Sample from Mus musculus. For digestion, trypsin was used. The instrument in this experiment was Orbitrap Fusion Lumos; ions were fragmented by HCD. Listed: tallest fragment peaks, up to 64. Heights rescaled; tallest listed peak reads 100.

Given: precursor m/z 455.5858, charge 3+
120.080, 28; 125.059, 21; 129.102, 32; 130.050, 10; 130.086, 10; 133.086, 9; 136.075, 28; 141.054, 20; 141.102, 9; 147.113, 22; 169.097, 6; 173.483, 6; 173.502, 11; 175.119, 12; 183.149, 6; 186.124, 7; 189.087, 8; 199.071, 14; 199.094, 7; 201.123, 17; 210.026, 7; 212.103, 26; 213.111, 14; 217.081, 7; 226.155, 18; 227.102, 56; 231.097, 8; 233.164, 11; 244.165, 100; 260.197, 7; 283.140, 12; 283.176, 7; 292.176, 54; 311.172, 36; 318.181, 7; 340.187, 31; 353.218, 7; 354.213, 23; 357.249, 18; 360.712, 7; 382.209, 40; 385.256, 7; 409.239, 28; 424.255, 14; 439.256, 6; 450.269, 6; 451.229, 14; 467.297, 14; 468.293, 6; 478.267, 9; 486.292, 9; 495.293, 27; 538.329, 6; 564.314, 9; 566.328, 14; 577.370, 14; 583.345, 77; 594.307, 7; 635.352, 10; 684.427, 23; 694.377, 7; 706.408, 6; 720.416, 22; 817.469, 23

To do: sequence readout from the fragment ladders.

The precursor, m/z 455.5858 with charge state 3+, has neutral mass 1363.736 Da.

Start at 19.018 (water plus a proton) and follow the y series from the C-terminus:
y1 147.113: +128.095 = K
y2 244.165: +97.052 = P
y3 357.249: +113.084 = L/I
y4 486.292: +129.043 = E
y5 583.345: +97.053 = P
Taking the last y ion from MH+ leaves 781.40 = a gap that this step does not resolve

Series: b; read from: N-terminus; start: a proton (1.007):
b2 169.097: +168.090 = tentatively A + P, order unknown
b3 283.140: +114.043 = N
b4 382.209: +99.069 = V
b5 495.293: +113.084 = L/I
b6 566.328: +71.035 = A

Given the precursor mass, the b ion at 566.328 and the y ion at 583.345 break bonds that are 216.08 apart: tentatively D + T, or E + S, order unknown

What the steps support is [gap 168.090]NVLA[gap 216.08]PELPK; they leave the rest open. Any L could be I.

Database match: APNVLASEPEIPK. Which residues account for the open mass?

The gap of 168.090 is AP, calculated 168.090.
The gap of 216.08 is SE, calculated 216.075.
Peptide mass: 1363.735 Da (calculated).

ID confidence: 99%
Fragment assignments:
m/z 244.165: y2
m/z 583.345: y5
m/z 292.176: y5++
m/z 382.209: b4
m/z 311.172: PNV internal
m/z 129.102: y1-H2O
m/z 340.187: PEI internal
m/z 495.293: b5
m/z 354.213: a4
m/z 147.113: y1
m/z 357.249: y3
m/z 226.155: y2-H2O
m/z 424.255: PNVL internal
m/z 467.297: a5
m/z 566.328: b6
m/z 283.140: b3
m/z 130.086: y1-NH3
m/z 635.352: b7-H2O
m/z 486.292: y4
m/z 478.267: b5-NH3
m/z 141.102: a2
m/z 694.377: y6-H2O
m/z 169.097: b2